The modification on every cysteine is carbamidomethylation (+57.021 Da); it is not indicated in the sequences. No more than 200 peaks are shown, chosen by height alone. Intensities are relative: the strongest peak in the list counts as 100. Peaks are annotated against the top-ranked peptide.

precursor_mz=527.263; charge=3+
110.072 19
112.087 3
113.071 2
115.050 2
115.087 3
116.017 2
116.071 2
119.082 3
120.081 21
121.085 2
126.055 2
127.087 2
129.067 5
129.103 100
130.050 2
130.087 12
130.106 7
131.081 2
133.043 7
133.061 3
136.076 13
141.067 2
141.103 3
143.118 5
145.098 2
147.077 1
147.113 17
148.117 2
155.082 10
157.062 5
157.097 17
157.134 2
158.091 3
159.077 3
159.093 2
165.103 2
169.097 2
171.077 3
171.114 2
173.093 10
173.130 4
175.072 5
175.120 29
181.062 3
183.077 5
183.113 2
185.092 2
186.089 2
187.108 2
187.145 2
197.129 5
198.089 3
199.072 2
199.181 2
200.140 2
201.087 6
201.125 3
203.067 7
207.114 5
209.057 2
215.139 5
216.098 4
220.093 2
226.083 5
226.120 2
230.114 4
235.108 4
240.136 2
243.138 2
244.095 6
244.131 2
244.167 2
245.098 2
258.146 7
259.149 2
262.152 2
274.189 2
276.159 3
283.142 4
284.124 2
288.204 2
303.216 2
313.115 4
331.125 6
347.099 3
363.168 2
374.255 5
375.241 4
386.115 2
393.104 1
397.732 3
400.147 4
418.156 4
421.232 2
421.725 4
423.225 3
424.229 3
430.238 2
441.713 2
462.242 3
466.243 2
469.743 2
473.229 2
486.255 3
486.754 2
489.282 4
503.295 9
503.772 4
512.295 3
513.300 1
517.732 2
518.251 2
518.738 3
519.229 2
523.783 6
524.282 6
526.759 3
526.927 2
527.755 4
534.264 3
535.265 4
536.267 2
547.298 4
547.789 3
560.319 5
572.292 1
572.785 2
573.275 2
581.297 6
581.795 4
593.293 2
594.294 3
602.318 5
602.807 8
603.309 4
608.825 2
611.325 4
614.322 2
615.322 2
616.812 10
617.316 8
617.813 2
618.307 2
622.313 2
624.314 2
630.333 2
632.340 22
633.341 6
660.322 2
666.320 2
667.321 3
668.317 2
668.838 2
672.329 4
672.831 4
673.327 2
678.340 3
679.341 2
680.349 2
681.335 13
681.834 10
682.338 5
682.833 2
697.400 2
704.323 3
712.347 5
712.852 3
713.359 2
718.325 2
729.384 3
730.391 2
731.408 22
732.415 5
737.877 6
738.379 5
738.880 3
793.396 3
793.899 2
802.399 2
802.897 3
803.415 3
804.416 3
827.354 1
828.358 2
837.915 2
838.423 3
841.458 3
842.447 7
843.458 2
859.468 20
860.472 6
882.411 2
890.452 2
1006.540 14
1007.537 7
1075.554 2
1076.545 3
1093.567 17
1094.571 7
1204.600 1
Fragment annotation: 175.120 (y(1)+ +R) | 303.216 (y(2)+ +K) | 374.255 (y(3)+ +A) | 503.295 (y(4)+ +E) | 632.340 (y(5)+ +E) | 731.408 (y(6)+ +V) | 859.468 (y(7)+ +Q) | 430.238 (y(7)++) | 1006.540 (y(8)+ +F) | 503.772 (y(8)++) | 1093.567 (y(9)+ +S) | 611.325 (y(10)++ +Q) | 668.838 (y(11)++ +D) | 712.347 (y(12)++ +S) | 157.097 (b(2)+ +GV) | 244.131 (b(3)+ +S) | 158.091 (y(1)-NH3+) | 614.322 (y(5)-H2O+) | 841.458 (y(7)-H2O+) | 842.447 (y(7)-NH3+) | 421.232 (y(7)-H2O++) | 421.725 (y(7)-NH3++) | 1075.554 (y(9)-H2O+) | 1076.545 (y(9)-NH3+) | 1204.600 (y(10)-NH3+) | 602.318 (y(10)-H2O++) | 602.807 (y(10)-NH3++) | 660.322 (y(11)-NH3++) | 226.120 (b(3)-H2O+) | 129.103 (a(2)+) | 169.097 (int(VS-H2O)) | 173.093 (int(EA-CO)) | 175.072 (int(SD-CO)) | 183.077 (int(EA-H2O)) | 187.108 (int(VS)) | 198.089 (int(QS-H2O)) | 200.140 (int(AK)) | 201.087 (int(EA)) | 203.067 (int(SD)) | 207.114 (int(SF-CO)) | 216.098 (int(QS)) | 235.108 (int(SF)) | 244.095 (int(DQ)) | 313.115 (int(SDQ-H2O)) | 331.125 (int(SDQ)) | 363.168 (int(QSF)) | 418.156 (int(SDQS)) | 112.087 (imm R-NH3) | 120.081 (imm F) | 121.085 (imm F isotope) | 130.106 (a(2)+ isotope) | 245.098 (int(DQ) isotope) | 603.309 (y(10)-NH3++ isotope) | 633.341 (y(5)+ isotope) | 712.852 (y(12)++ isotope) | 713.359 (y(12)++ 2nd isotope) | 732.415 (y(6)+ isotope) | 860.472 (y(7)+ isotope) | 1007.537 (y(8)+ isotope) | 1094.571 (y(9)+ isotope)
Top hit: GVSDQSFQVEEAKR (99%)
Modifications: none
Chemical formula: C66H106N20O25
Monoisotopic mass: 1578.7638 Da
Explained intensity: 50%
Cleavages seen: 12 of 13
Taxon: Homo sapiens
Observed mass: 1578.767 Da
Residues the ladder does not order: G1-V2

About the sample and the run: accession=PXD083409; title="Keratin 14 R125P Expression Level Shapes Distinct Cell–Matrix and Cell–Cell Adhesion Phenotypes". Origin (species): Homo sapiens. Recorded for this sample: material: integrin adhesion complexes from keratinocytes; time: 72 h culture; extract: DTBP-crosslinked integrin adhesion complex isolation, in-gel trypsin digestion. Proteins were cut into peptides with trypsin. The mass spectrometer was Q Exactive HF.